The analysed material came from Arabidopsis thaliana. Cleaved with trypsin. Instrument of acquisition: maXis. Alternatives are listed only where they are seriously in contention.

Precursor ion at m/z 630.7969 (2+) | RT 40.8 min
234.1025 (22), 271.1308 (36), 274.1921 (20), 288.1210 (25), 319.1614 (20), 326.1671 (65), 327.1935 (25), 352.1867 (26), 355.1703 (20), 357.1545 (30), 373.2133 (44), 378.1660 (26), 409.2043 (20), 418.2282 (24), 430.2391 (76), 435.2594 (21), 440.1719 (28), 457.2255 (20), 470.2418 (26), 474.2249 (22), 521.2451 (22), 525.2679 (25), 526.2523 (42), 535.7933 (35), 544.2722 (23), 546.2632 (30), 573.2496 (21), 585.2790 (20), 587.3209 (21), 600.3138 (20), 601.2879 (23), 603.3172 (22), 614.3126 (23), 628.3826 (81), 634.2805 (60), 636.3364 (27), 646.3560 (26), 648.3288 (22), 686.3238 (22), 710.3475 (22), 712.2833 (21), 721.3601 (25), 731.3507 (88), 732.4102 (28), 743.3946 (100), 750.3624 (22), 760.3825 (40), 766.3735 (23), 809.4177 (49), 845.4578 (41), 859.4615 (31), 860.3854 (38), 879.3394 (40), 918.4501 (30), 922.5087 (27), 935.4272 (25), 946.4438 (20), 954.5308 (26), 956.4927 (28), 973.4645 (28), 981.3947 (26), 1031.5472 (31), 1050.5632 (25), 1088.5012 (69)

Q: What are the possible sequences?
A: ATDIEWDPTGR (0.99)

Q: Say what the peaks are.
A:
b3+ 288.1210
y4+ 430.2391
y6+ 731.3507
y7+ 860.3854
y8+ 973.4645
y9+ 1088.5012

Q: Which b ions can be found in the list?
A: b3.

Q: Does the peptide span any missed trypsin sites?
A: Zero missed sites.